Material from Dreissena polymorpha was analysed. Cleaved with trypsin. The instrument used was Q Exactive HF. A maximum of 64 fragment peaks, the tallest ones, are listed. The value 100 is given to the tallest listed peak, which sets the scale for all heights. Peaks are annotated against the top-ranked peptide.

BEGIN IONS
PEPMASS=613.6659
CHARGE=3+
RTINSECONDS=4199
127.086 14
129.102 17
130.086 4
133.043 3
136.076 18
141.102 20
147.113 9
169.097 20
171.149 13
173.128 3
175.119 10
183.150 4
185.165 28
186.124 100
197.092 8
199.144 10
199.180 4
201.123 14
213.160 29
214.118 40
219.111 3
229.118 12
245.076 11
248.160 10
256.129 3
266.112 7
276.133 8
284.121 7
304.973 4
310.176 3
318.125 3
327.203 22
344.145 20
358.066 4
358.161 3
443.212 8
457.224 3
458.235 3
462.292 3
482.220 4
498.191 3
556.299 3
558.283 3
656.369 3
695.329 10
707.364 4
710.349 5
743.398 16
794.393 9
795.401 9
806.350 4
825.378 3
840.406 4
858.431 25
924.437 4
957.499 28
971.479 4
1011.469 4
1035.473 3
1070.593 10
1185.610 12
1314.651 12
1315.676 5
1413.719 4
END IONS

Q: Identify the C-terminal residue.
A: Lysine, i.e. K.

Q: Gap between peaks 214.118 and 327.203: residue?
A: The gap amounts to 113.085; the matching residue is leucine or isoleucine (L/I) at residue mass 113.084.

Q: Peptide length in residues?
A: The peptide is 17 residues long.

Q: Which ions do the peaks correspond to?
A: {"a2": 186.124, "b2": 214.118, "int VL": 213.160, "y9": 957.499, "int VL-CO": 185.165, "y8": 858.431, "b3": 327.203, "int VED": 344.145, "y1-H2O": 129.102, "y7": 743.398, "int VE-CO": 201.123, "int VV-CO": 171.149, "y11": 1185.610, "y12": 1314.651, "int VE": 229.118, "int ED": 245.076, "y2": 248.160, "y10": 1070.593, "int VV": 199.144, "y1": 147.113, "b2-NH3": 197.092, "int VVED": 443.212, "y13": 1413.719, "y1-NH3": 130.086, "y13++": 707.364, "y4": 462.292, "int EDI": 358.161, "y6": 656.369, "b3-NH3": 310.176}

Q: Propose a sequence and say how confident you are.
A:
1) NVLVVEDIVDSGHTITK: near certain, 99%